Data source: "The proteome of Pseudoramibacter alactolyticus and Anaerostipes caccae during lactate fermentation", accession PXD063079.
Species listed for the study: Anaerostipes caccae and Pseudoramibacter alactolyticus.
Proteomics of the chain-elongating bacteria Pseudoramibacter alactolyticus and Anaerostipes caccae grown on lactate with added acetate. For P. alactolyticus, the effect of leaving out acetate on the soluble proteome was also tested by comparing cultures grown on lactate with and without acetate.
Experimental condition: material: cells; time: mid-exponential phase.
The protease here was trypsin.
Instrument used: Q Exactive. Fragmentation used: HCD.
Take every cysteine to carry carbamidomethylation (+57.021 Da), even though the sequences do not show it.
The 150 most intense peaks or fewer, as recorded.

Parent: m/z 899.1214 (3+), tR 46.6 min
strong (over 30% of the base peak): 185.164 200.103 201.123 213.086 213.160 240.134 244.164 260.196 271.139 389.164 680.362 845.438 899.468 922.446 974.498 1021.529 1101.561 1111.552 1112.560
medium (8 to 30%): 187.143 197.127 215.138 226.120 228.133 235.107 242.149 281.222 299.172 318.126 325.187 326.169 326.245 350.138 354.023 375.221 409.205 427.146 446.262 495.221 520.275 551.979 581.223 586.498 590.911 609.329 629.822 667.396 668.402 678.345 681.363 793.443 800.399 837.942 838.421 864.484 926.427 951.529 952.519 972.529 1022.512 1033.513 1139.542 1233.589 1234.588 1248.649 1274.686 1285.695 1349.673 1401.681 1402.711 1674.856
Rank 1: AMWIKYEVPDITFEDM(ox)QKPLPK (high, 90%)
Monoisotopic mass: 2694.3437 Da
Precursor mass error: -0.5 ppm
Bond coverage: 10 of 21
Protein match: Alcohol dehydrogenase, iron-dependent (HMP0721_2053, E6MJ68)
Organism: Pseudoramibacter alactolyticus
Neutral mass: 2694.342 Da
Fragment annotation: 244.164 y2 | 326.169 int. EVP | 389.164 b3 | 520.275 int. KYEV | 922.446 b7 | 972.529 y8 | 1021.529 b8 | 1033.513 y17++ | 1101.561 y9 | 1233.589 b10 | 1234.588 b10 isotope | 1248.649 y10 | 1349.673 y11 | 1674.856 y14